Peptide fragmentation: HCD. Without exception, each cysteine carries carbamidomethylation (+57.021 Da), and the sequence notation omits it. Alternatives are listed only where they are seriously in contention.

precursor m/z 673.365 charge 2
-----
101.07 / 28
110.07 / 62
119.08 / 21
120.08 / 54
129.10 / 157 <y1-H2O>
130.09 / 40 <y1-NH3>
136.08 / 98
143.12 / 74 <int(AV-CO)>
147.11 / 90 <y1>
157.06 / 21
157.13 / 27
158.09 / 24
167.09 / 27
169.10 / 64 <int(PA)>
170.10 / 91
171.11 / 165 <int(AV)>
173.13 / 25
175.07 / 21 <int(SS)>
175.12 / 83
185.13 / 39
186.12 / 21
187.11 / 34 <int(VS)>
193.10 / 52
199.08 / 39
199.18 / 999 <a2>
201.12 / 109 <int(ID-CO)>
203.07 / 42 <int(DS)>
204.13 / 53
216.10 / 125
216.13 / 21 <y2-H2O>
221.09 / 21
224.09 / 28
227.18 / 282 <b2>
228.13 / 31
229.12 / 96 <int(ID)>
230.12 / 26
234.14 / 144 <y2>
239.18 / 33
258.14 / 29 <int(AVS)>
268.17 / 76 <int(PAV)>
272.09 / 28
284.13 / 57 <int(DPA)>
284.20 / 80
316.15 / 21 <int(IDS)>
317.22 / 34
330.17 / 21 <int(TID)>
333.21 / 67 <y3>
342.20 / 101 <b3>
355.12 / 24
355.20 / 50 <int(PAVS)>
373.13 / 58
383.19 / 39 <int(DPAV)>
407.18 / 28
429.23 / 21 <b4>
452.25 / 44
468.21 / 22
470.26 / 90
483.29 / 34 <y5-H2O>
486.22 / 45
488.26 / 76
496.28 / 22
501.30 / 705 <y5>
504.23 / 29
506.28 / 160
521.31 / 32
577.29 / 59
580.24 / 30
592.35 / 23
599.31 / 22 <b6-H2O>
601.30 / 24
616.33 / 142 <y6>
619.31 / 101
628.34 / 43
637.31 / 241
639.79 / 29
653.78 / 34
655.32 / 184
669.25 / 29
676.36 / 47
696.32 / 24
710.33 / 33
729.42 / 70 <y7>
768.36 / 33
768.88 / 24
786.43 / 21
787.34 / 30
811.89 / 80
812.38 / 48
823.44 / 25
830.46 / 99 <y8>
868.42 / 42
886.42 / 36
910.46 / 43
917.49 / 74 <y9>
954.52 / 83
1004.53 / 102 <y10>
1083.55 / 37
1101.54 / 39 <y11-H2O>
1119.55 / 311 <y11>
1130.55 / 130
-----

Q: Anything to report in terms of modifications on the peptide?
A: No.

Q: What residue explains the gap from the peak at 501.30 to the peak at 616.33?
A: A gap of 115.03 fits aspartate (D), residue mass 115.03.

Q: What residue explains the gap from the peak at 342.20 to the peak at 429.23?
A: Measured gap 87.03 versus residue mass 87.03: a match to serine (S).

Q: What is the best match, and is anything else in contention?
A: LIDSSTIDPAVSK
ID confidence: almost certain, 99%

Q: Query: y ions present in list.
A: y1, y2, y3, y5, y6, y7, y8, y9, y10 and y11.

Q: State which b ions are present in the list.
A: b2, b3 and b4.

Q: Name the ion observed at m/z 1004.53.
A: m/z 1004.53 = y10; the last 10 residues (SSTIDPAVSK), charge 1+.